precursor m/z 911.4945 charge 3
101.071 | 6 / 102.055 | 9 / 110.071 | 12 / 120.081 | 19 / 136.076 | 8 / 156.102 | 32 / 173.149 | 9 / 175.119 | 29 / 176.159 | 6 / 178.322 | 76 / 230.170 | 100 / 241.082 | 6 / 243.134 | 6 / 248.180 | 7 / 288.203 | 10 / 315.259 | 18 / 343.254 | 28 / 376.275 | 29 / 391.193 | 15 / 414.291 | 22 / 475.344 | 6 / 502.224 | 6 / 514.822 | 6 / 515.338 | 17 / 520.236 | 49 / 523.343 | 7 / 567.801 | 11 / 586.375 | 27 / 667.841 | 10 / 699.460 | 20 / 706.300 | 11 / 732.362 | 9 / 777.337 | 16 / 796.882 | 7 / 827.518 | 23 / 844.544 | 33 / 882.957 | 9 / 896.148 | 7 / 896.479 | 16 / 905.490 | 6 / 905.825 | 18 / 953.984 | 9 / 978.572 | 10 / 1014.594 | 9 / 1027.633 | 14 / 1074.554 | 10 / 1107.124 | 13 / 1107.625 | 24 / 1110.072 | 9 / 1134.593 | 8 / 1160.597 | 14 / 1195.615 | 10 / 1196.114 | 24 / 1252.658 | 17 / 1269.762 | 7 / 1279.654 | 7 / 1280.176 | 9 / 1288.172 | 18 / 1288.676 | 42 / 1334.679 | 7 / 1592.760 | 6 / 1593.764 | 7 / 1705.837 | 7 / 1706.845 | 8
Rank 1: (+229.16)-LATALQK(+72.02)LEEAEK(+229.16)AADESER
Match probability: 0.75
Close rivals: another sequence or form - 0.25
Measured neutral mass: 2731.462 Da
Peaks accounted for:
175.119 y1
391.193 y3
520.236 y4
706.300 y6
777.337 y7
1134.593 y8
567.801 y8++
1334.679 y10
667.841 y10++
732.362 y11++
1592.760 y12
796.882 y12++
1705.837 y13
1195.615 y19++
343.254 b1
414.291 b2
515.338 b3
586.375 b4
699.460 b5
827.518 b6
1027.633 b7
1269.762 b9
978.572 b13++
1107.124 b16++
502.224 y4-H2O
315.259 a1
905.490 precursor-H2O+++
905.825 precursor-NH3+++
243.134 int(LE)
101.071 imm. Q
102.055 imm. E
230.170 cleaved tag
1107.625 b16++ 13C
1196.114 y19++ 13C
1593.764 y12 13C
1706.845 y13 13C

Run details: The analysed material came from Mus musculus. Sample details: strain: C57BL/6J; material: quadriceps muscle; extract: TiO2 phosphopeptide enrichment (acetyl-lysine flow-through); sex: female; mixed groups: young, aged, aged + Corylin, pooled reference. Protein digestion was performed with trypsin. Acquired on Orbitrap Fusion Lumos.